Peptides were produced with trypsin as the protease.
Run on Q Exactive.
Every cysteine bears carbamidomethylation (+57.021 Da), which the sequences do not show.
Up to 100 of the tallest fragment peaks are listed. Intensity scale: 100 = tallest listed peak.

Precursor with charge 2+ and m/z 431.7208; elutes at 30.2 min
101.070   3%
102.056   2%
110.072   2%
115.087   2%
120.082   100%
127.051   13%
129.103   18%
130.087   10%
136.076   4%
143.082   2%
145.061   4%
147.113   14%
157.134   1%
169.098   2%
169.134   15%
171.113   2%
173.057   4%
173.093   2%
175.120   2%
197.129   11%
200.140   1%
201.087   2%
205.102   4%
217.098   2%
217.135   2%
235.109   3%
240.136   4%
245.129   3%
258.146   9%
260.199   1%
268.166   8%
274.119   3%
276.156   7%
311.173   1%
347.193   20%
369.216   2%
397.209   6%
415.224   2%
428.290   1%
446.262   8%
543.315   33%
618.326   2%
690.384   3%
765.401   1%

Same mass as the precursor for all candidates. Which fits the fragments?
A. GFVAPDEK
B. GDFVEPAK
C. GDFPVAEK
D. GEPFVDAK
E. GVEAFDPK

Option C, GDFPVAEK. How many b and y ions does each candidate match? 2 for A, 4 for B, 7 for C, 1 for D and 1 for E.

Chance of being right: 0.99
Fragment assignments: 102.056 -> imm E, 120.082 -> imm F, 129.103 -> y1-18, 130.087 -> y1-17, 145.061 -> a2, 147.113 -> y1, 169.134 -> int(PV-28), 171.113 -> int(VA), 173.057 -> b2, 173.093 -> int(AE-28), 197.129 -> int(PV), 201.087 -> int(AE), 217.135 -> int(FP-28), 245.129 -> int(FP), 258.146 -> y2-18, 268.166 -> int(PVA), 276.156 -> y2, 347.193 -> y3, 397.209 -> int(PVAE), 446.262 -> y4, 543.315 -> y5, 690.384 -> y6